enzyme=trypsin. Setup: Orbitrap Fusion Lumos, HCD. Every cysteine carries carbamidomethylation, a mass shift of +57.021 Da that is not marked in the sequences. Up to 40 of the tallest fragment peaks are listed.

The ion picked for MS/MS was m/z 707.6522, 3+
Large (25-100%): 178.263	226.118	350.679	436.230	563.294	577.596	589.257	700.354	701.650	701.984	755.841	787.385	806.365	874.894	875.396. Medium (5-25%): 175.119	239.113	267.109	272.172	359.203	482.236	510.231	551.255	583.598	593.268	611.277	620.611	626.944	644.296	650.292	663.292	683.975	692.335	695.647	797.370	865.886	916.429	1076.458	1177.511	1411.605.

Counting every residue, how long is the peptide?
Its length is 19 residues.

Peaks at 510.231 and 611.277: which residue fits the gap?
The observed gap, 101.046, agrees with the residue mass of threonine (T), 101.048.

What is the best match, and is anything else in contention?
1) ATAEHTVSFTCESHGFSPR | almost certain, 99%

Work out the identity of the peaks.
175.12 y_1, 226.12 b_3-H2O, 239.11 int HT, 267.11 int EH, 272.17 y_2, 350.68 y_6²⁺, 359.20 y_3, 482.24 a_5, 510.23 b_5, 563.29 y_5, 589.26 y_10²⁺, 593.27 b_6-H2O, 611.28 b_6, 650.29 y_17³⁺, 683.98 y_18³⁺, 692.34 b_7-H2O, 700.35 y_6, 701.65 precursor-H2O³⁺, 701.98 precursor-NH3³⁺, 755.84 y_13²⁺, 787.39 y_7, 806.37 y_14²⁺, 865.89 y_15-H2O²⁺, 874.89 y_15²⁺, 875.40 y_15²⁺ isotope, 916.43 y_8, 1076.46 y_9, 1177.51 y_10, 1411.61 y_12